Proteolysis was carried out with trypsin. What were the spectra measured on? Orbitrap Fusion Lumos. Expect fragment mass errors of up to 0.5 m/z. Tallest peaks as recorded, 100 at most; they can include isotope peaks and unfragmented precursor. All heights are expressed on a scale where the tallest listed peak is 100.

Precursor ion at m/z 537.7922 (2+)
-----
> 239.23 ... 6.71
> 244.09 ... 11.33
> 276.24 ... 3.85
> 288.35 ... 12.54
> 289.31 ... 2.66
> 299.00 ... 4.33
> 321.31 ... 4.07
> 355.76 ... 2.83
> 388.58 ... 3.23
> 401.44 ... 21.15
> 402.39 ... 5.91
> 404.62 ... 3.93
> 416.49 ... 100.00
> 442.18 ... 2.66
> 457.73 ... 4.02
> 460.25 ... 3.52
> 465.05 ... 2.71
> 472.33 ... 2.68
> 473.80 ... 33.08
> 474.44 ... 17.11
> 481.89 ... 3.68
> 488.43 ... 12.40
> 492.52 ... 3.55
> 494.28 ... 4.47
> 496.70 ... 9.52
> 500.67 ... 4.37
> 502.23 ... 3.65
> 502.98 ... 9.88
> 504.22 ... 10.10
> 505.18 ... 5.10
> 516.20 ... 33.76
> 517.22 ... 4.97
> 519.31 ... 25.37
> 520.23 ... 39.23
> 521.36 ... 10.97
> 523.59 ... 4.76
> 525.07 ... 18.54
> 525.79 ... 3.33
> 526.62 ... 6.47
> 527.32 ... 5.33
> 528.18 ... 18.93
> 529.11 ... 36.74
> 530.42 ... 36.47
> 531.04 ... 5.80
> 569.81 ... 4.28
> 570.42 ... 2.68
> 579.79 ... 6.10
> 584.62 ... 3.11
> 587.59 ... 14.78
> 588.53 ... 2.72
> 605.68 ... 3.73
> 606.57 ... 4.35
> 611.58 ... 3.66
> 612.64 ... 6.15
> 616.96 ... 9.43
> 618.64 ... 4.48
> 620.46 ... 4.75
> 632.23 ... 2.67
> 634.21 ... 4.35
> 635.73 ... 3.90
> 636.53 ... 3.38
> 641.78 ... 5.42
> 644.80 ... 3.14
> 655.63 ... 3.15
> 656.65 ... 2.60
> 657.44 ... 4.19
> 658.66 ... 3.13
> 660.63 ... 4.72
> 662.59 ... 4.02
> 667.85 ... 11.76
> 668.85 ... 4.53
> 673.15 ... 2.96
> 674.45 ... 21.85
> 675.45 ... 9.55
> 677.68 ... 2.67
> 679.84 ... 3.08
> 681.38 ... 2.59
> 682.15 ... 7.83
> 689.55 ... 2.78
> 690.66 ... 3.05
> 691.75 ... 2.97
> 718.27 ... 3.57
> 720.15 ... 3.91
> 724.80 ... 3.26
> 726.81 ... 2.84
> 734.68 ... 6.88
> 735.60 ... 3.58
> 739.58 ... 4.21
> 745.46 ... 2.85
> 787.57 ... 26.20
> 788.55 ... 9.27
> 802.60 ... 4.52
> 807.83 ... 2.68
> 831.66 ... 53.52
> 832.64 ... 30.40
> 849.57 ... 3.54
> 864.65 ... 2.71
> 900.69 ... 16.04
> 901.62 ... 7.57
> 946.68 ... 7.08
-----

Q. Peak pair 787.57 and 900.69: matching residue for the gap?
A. Difference 113.12, in line with leucine or isoleucine (L/I) (residue mass 113.08).

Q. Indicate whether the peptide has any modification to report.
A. None to report.

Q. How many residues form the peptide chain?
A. 9 residues.

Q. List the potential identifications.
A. AGDPFWILR (0.99)

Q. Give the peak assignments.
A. y2 = 288.35 | y3 = 401.44 | y4 = 587.59 | y5 = 734.68 | y6 = 831.66 | y6++ = 416.49 | y7 = 946.68 | y7++ = 473.80 | b5 = 488.43 | b6 = 674.45 | b7 = 787.57 | b8 = 900.69 | parent-H2O++ = 529.11 | y3 isotope = 402.39 | y4 isotope = 588.53 | b6 isotope = 675.45 | y5 isotope = 735.60 | b7 isotope = 788.55 | y6 isotope = 832.64 | b8 isotope = 901.62

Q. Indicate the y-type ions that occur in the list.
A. y2, y3, y4, y5, y6 and y7.

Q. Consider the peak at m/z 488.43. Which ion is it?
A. What appears at m/z 488.43 is b5, namely the first 5 residues (AGDPF), charge 1+.

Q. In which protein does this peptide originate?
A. Fe2OG dioxygenase domain-containing protein (SELMODRAFT_407386, D8R5F7), residues 181 to 189; number of other genes with the same peptide: 2.